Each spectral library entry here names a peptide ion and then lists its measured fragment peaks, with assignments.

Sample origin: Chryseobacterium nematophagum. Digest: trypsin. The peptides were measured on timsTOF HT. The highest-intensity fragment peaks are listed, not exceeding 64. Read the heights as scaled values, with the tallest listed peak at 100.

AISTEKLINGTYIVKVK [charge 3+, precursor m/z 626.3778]
  374.275=5.4 <y3>
  446.224=2.7 <internal STEK>
  472.279=2.0 <internal TEKL>
  473.345=11.4 <y4>
  486.283=2.2
  502.303=1.6 <y9-H2O^2>
  530.316=2.5
  541.299=4.9
  544.280=1.5
  559.308=9.3
  559.328=2.1 <y10-NH3^2>
  586.426=7.8 <y5>
  587.438=3.8
  597.283=5.6
  603.387=1.6
  615.379=2.7 <y11-H2O^2>
  617.291=1.5
  630.345=1.8 <b6>
  644.402=1.7
  672.393=9.9
  743.431=4.6 <b7>
  744.450=1.9 <y13-NH3^2>
  749.490=17.5 <y6>
  749.496=2.2
  750.504=3.0
  760.451=2.4
  786.437=3.9
  828.989=3.4
  850.538=4.1 <y7>
  856.517=3.9 <b8>
  875.486=2.1
  903.539=4.0 <y16^2>
  907.561=11.6 <y8>
  907.567=2.2
  926.497=2.0
  944.504=2.1
  985.565=1.9
  1021.604=11.5 <y9>
  1089.552=3.4
  1107.575=1.8
  1134.689=7.9 <y10>
  1221.653=1.6
  1228.705=1.5
  1247.768=4.7 <y11>
  1319.715=2.7
  1358.832=1.7 <y12-NH3>
  1375.870=6.5 <y12>
  1447.825=3.9
  1504.904=5.4 <y13>
  1529.893=1.6
  1546.887=5.6
  1562.890=2.6
  1587.958=2.8 <y14-H2O>
  1605.958=12.9 <y14>
  1639.942=3.8
  1656.974=2.1
  1658.973=2.5
  1674.973=20.7 <y15-H2O>
  1692.991=100.0 <y15>
  1712.998=1.7 <b16-H2O>
  1806.065=3.3 <y16>
  1814.073=2.2
  1859.112=4.5
  1861.099=2.3
Certainty: high